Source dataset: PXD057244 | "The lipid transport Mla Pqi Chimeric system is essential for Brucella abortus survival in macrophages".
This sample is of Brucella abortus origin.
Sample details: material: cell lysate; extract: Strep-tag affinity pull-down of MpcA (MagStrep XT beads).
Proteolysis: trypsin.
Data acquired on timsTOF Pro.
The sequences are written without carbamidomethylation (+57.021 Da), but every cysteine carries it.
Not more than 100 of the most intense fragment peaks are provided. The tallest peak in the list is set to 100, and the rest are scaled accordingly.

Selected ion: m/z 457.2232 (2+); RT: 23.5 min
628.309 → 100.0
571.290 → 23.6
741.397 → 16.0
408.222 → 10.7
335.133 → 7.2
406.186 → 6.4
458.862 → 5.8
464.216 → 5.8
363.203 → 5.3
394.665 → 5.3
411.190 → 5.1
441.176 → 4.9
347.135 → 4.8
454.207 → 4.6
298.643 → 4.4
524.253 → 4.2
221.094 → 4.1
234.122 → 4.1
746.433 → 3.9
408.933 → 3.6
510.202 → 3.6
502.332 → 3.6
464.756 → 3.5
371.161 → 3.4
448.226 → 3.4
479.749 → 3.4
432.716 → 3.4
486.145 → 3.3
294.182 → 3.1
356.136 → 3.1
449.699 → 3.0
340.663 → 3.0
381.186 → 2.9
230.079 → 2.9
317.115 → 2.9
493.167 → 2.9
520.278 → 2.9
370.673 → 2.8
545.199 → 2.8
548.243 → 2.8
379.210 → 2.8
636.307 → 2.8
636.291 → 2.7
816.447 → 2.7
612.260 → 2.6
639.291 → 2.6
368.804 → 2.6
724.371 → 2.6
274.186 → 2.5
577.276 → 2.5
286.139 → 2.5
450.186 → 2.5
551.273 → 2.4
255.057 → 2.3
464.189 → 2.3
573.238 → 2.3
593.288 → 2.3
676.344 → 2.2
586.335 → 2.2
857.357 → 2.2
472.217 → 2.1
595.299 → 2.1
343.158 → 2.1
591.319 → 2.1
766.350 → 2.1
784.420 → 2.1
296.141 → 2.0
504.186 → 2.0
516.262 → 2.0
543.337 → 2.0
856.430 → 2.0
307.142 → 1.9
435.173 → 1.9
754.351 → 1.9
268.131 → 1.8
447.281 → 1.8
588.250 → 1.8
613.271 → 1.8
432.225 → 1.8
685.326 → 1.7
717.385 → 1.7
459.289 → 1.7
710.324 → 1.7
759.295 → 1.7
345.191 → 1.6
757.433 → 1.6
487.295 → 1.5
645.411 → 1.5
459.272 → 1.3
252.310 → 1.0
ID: GDIGYNFK (99%)
Modifications: none; Chemical formula: C42H60N10O13; Monoisotopic mass: 912.4341 Da; Mass error: -2.5 ppm; Explained intensity: 45%; Protein match: Uncharacterized protein BruAb2_0312 (BruAb2_0312, Q579D9); Position in protein: 48-55
Peak labels: 221.094 is internal GY | 268.131 is b3-H2O | 286.139 is b3 | 294.182 is y2 | 335.133 is internal GYN | 343.158 is b4 | 408.222 is y3 | 448.226 is precursor-H2O^2 | 571.290 is y4 | 628.309 is y5 | 724.371 is y6-NH3 | 741.397 is y6 | 856.430 is y7